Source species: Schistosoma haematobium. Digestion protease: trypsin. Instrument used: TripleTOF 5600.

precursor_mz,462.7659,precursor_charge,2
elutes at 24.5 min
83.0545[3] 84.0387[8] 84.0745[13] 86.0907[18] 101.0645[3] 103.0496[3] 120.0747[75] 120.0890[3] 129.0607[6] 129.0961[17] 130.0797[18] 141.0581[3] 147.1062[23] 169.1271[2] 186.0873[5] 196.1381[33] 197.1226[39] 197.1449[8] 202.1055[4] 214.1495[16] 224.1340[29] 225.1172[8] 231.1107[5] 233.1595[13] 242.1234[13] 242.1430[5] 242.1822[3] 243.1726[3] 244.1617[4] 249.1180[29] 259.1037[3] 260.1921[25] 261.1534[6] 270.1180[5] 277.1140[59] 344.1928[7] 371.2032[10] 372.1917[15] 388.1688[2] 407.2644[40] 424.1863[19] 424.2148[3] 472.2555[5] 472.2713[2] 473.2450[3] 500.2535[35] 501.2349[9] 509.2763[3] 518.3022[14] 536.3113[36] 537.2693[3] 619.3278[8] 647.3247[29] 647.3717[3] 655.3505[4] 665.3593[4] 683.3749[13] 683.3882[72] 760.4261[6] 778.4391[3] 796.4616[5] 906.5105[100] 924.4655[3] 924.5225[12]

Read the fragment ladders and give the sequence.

The precursor has m/z 462.7659 and charge 2+, which gives a neutral mass of 923.517 Da.

The y ions, taken from the C-terminus, build up from water plus a proton (19.018):
y2 260.1921: +241.1743 = tentatively K + L/I, order unknown
y3 407.2644: +147.0723 = F
y4 536.3113: +129.0469 = E
y5 683.3749: +147.0636 = F
y6 796.4616: +113.0867 = L/I
Mass difference, last y ion to MH+: 128.06 = Q

The steps fix QLFEF[241.1743 Da], where a mass stands for residues that they leave open. Mass does not tell L from I, so L stands for either.

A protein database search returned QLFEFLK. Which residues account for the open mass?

LK weighs 241.179, for the gap of 241.1743.
Whole peptide: calculated 923.512 Da, measured 923.517.

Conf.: confident
Ions assigned: y2 at 260.1921, y3 at 407.2644, y4 at 536.3113, y5 at 683.3749, y6 at 796.4616, y2-NH3 at 243.1726, y4-H2O at 518.3022, y5-H2O at 665.3593, y6-H2O at 778.4391, b3-H2O at 371.2032, b3-NH3 at 372.1917, b4-H2O at 500.2535, b4-NH3 at 501.2349, b5-H2O at 647.3247, prec at 924.5225, int FEF at 424.1863, int LFEF at 537.2693